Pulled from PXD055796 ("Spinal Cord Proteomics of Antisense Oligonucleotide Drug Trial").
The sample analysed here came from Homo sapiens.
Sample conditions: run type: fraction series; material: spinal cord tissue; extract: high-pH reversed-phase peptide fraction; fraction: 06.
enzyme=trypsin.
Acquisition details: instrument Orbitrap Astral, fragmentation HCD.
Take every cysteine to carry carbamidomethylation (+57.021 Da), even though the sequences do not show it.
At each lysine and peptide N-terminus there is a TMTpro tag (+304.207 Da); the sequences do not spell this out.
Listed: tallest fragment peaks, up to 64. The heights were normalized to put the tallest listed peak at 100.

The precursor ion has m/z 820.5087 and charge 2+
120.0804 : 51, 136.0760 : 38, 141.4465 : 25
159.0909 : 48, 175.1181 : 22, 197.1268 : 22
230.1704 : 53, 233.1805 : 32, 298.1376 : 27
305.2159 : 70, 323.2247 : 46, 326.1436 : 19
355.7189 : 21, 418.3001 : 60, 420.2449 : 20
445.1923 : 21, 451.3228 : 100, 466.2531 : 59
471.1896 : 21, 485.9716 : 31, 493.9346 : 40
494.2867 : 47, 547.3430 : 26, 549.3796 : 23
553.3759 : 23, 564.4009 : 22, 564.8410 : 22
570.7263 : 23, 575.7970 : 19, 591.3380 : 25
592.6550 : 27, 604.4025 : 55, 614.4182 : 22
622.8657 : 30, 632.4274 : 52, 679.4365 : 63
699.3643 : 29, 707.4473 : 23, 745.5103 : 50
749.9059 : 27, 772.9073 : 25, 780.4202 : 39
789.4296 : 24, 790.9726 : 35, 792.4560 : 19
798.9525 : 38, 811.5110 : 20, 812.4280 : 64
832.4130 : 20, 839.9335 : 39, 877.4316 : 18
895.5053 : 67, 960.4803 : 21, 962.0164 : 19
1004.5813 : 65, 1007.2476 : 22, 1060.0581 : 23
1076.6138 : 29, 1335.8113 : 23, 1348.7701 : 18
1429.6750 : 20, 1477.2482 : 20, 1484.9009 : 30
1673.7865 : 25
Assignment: LTLISEDIK
Posterior probability: 99%
Modifications: only the fixed ones; Molecular formula: C62[13C]14H132N12[15N]4O22; Error: -1.5 ppm; Cleavages seen: 6 of 8; Source protein: Tyrosine-protein phosphatase non-receptor type 1 (PTPN1, P18031); Observed mass: 1639.003 Da; Order not fixed by the main ion series: T2-L3, S5-E6
Matched peaks: 451.3228 = y1 +K, 564.4009 = y2 +I, 679.4365 = y3 +D, 895.5053 = y5 +SE, 418.3001 = b1 +L, 632.4274 = b3 +TL, 745.5103 = b4 +I, 1076.6138 = b7 +SED, 614.4182 = b3-H2O, 811.5110 = parent-H2O++, 445.1923 = int. ISED, 305.2159 = cleaved tag